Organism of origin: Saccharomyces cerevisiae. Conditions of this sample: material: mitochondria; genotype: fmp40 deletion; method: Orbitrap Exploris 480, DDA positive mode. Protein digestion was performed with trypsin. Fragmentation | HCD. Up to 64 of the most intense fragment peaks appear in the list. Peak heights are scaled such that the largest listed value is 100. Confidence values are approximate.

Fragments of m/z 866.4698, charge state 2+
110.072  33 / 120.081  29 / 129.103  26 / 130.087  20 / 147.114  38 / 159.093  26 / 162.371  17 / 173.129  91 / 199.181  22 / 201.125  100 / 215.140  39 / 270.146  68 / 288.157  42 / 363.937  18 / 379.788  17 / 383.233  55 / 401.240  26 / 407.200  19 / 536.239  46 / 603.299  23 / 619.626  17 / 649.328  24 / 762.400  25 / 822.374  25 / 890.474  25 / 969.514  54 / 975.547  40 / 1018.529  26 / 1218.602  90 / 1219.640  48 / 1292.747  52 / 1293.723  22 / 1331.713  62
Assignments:
129.10	y1-H2O
130.09	y1-NH3
147.11	y1
173.13	a2
201.13	b2
270.15	b3-H2O
288.16	b3
383.23	b4-H2O
401.24	b4
407.20	y3
536.24	y4
649.33	y5
762.40	y6
890.47	y7
1018.53	y8
1218.60	y10
1331.71	y11
Peptide: SLSILAEQQLIEMEK
Conf.: confident, 99%
Mods: none
Theoretical neutral mass: 1730.9124 Da
Cleavages seen: 11 of 14
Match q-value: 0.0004
Taxon: Saccharomyces cerevisiae
Observed mass: 1730.925 Da
Peptide ends: one end was not made by the enzyme
Stretches of unproven order: S1-L2, A6-E7, M13-E14